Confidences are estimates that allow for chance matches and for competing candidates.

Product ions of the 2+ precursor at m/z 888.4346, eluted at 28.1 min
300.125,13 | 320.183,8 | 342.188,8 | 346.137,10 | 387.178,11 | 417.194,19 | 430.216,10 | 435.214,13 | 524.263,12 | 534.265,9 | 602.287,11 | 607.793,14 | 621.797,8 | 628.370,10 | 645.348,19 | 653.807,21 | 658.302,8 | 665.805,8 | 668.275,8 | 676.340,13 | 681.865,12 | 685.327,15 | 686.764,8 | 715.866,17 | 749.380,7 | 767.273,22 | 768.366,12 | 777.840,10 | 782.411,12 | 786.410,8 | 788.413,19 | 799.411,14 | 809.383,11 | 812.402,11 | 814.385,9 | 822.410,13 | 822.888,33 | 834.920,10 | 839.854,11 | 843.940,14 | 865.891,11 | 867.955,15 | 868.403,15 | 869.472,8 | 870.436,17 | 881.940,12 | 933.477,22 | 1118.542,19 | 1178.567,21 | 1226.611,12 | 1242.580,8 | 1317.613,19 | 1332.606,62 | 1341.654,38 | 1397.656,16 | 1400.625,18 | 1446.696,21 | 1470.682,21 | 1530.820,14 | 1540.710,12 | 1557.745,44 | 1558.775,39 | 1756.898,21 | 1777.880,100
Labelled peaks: y4 435.214, y8 933.477, y13^2+ 715.866, b11 1242.580, b11^2+ 621.797, b12 +V 1341.654, b14 +TD 1557.745, b15^2+ +S 822.888, y4-18 417.194, b14-17 1540.710, b15-17^2+ 814.385
Leading candidate: ESEVAQQARGWVTDSI
Assignment confidence: less likely, 35%
Neutral mass: 1774.855 Da

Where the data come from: Taxonomy: Sus scrofa domesticus. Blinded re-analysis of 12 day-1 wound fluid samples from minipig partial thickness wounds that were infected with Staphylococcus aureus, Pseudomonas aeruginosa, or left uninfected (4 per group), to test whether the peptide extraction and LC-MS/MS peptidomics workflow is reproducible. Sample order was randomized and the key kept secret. The sample: material: wound fluid from dressing; time: 24 hours post infection (day 1); extract: endogenous peptides (30 kDa filtrate). The digestion used trypsin. MS instrument: timsTOF HT.